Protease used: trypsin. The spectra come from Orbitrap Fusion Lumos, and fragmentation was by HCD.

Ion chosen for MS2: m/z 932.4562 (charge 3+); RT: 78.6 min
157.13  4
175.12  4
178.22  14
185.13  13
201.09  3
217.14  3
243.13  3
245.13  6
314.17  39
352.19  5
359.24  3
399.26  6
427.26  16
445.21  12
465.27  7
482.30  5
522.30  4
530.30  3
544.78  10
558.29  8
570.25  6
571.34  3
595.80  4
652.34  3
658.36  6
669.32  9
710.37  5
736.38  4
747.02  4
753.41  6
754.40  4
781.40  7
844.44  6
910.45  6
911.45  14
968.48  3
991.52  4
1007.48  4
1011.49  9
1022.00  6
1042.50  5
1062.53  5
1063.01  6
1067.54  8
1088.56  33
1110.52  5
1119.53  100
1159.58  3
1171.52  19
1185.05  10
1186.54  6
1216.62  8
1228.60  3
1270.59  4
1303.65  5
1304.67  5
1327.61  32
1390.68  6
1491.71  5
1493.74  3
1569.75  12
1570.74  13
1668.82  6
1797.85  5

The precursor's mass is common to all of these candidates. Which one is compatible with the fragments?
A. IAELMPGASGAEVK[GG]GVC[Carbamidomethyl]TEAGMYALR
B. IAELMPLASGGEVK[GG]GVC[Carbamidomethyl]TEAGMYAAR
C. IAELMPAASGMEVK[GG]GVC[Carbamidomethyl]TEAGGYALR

Chosen: A (IAELMPGASGAEVK[GG]GVC[Carbamidomethyl]TEAGMYALR). b and y ions matched in the spectrum: 20 for A, 7 for B and 9 for C.

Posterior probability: 0.99
Fragment matches: a2 at 157.13; y1 at 175.12; b2 at 185.13; AE internal at 201.09; LM-CO internal at 217.14; EL internal at 243.13; LM internal at 245.13; b3 at 314.17; y3 at 359.24; a4 at 399.26; b4 at 427.26; AELM internal at 445.21; y4 at 522.30; a5 at 530.30; b5 at 558.29; y6 at 710.37; y7 at 781.40; y8 at 910.45; y9 at 1011.49; y19^2 at 1042.50; b21-H2O^2 at 1063.01; y21-H2O^2 at 1110.52; y21^2 at 1119.53; y10 at 1171.52; y22^2 at 1185.05; y11 at 1270.59; y12 at 1327.61; y13 at 1569.75; y13 isotope at 1570.74; y14 at 1668.82; y15 at 1797.85